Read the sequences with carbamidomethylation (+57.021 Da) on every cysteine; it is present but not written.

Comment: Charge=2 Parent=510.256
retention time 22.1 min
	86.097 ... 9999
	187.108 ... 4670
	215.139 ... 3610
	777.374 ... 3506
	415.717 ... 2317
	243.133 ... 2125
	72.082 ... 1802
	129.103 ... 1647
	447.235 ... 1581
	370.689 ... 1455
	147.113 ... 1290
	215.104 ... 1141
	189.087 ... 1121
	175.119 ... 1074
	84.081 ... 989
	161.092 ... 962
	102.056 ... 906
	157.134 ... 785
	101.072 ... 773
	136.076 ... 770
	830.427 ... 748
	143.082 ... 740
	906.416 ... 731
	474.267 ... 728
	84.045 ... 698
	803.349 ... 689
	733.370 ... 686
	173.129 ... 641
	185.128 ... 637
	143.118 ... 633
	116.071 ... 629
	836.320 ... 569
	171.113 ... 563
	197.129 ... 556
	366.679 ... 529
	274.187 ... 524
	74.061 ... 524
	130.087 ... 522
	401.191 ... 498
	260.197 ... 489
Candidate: LQ[+0.9840]SSEAEVR
Chance of being right: 99%
Elemental formula: C41H70N12O18; Calculated mass: 1018.4931 Da; Explained intensity: 47%; Backbone bonds with an ion: 5 of 8; Source protein: Ribosome-binding protein 1 (RRBP1, Q9P2E9); Taxon: Homo sapiens; Neutral mass: 1018.497 Da
Explained peaks:
175.119 y1
274.187 y2
474.267 y4
777.374 y7
906.416 y8
243.133 b2
215.139 a2
72.082 V immonium
84.045 E-H2O immonium
86.097 L/I immonium
102.056 E immonium

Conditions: Sample: Homo sapiens. Erythroid cells differentiated in culture from cord blood; proteins digested, peptides separated into 4 SCX fractions, label-free LC-MS/MS on Q Exactive. Sample conditions: material: erythroid cells differentiated from umbilical cord blood; fraction: SCX fraction 2; method: label-free, Q Exactive. The protease here was trypsin. Precursors were fragmented using HCD.